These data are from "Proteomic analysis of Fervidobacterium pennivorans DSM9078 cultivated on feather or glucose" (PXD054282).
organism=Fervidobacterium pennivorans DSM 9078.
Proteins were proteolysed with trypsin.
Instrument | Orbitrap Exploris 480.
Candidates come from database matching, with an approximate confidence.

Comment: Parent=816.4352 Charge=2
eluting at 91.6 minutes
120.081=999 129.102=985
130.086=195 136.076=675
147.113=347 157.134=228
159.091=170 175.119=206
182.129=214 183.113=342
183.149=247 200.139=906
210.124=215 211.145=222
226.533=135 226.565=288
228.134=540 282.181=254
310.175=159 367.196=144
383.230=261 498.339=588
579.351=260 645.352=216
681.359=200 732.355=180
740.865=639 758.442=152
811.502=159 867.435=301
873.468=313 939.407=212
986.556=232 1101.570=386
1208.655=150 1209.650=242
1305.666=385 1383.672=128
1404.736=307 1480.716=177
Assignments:
m/z 147.113: y1 +K
m/z 645.352: y6
m/z 758.442: y7 +I
m/z 873.468: y8 +D
m/z 986.556: y9 +I
m/z 1101.570: y10 +D
m/z 1305.666: y12 +GF
m/z 1404.736: y13 +V
m/z 228.134: b2 +QV
m/z 129.102: y1-18
m/z 130.086: y1-17
m/z 210.124: b2-18
m/z 310.175: b3-17
m/z 367.196: b4-17
m/z 200.139: a2
m/z 120.081: immonium F
Potential peptides:
- QVVGFDIDIANELAK, probability 0.99
Modified residues: none; Monoisotopic mass: 1630.8566 Da; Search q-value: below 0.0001; Precursor neutral mass: 1630.856 Da; Residues the ladder does not order: Q1-V2, G4-F5, A10-A14